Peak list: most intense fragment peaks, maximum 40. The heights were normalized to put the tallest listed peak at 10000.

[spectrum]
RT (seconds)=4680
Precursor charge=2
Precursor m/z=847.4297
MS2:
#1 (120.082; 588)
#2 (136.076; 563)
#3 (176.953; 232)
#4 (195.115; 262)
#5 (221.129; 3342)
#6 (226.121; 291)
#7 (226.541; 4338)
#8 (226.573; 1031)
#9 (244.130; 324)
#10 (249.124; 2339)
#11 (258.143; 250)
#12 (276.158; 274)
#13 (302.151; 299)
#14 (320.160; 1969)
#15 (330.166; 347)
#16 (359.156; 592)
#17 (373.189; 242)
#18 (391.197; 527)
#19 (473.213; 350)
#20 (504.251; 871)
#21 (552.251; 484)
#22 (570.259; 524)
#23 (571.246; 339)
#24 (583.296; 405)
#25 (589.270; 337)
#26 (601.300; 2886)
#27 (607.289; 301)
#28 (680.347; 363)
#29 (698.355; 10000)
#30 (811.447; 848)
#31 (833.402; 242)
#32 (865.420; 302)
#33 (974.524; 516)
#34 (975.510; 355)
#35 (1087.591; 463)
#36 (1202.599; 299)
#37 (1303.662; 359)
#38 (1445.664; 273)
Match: TFAATDIYLPPPMEK - high
Mods: none; Molecular formula: C79H120N16O23S; Calculated monoisotopic mass: 1692.8433 Da; Error: +0.9 ppm; From protein: Enoyl reductase (ER) domain-containing protein (FOMPIDRAFT_1022297, S8FR83); Measured neutral mass: 1692.845 Da; Order not shown by the fragments: T1-F2, I7-Y8, P12-M13, E14-K15
Peak annotations: 698.355 y(6); 221.129 a(2); 601.300 y(5); 249.124 b(2); 320.160 b(3); 504.251 y(4); 811.447 y(7); 359.156 internal-AATD; 120.082 F immonium; 136.076 Y immonium; 391.197 b(4); 552.251 internal-PPPME; 1087.591 y(9); 583.296 y(5)-H2O; 680.347 y(6)-H2O; 1303.662 y(11); 330.166 internal-TDI; 589.270 b(6)-H2O; 244.130 internal-AAT; 865.420 b(8)-H2O; 302.151 b(3)-H2O; 1202.599 y(10); 226.121 internal-AAT-H2O; 276.158 y(2); 195.115 internal-PP; 258.143 y(2)-H2O; 373.189 b(4)-H2O

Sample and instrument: Taxon: Fomitopsis pinicola. Digest: trypsin. Instrument for these spectra: Orbitrap Exploris 480.